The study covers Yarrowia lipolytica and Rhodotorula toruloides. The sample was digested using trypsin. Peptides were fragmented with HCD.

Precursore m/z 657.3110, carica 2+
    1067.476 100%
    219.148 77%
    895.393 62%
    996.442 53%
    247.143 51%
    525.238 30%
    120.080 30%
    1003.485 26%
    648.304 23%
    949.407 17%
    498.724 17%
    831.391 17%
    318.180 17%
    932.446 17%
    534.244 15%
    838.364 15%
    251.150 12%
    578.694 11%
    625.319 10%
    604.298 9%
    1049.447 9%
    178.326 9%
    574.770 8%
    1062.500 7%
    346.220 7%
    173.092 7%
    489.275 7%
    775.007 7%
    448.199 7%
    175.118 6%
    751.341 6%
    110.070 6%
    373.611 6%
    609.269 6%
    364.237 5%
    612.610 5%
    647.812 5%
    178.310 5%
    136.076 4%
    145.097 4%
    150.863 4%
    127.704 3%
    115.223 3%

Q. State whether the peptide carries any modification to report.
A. Affirmative: oxidation on M7.

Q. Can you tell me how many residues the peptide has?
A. Residues: 12.

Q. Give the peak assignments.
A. 120.080 [F immonium] | 145.097 [int. AT-28] | 173.092 [int. AT] | 175.118 [y1] | 219.148 [a2] | 247.143 [b2] | 318.180 [b3] | 448.199 [y8(2+)] | 489.275 [y4] | 498.724 [y9(2+)] | 525.238 [y10-18(2+)] | 534.244 [y10(2+)] | 574.770 [y11-18(2+)] | 604.298 [y5] | 648.304 [prec-18(2+)] | 751.341 [y6] | 831.391 [y8-64] | 838.364 [y7] | 895.393 [y8] | 932.446 [y9-64] | 996.442 [y9] | 1067.476 [y10]

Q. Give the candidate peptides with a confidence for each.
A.
1) FVATGSM[Oxidation]DNTVR | near certain, 99%

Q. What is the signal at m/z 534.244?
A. m/z 534.244 is y10(2+): the last 10 residues (ATGSMDNTVR), charge 2+.